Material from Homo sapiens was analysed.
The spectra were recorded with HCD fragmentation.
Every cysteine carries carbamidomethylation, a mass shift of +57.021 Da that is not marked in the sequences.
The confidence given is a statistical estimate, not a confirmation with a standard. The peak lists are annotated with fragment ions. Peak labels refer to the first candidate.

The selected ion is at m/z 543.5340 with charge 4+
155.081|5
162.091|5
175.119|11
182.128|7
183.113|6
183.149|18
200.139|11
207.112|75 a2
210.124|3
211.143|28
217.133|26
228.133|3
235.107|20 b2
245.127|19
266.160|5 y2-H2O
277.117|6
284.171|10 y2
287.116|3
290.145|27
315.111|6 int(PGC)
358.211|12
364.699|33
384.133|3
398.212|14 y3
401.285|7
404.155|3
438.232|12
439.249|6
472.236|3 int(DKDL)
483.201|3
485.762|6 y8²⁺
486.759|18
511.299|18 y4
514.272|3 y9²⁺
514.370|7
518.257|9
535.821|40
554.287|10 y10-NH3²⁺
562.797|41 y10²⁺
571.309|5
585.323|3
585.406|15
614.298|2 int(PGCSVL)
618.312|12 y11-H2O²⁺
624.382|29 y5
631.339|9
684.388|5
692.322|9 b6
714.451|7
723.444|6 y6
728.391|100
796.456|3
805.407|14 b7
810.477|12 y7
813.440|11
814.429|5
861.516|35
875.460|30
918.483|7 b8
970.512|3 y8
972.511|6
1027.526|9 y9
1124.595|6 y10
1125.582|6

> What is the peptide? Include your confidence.
1. SFVDKDLLEPGCSVLLNHK (99%)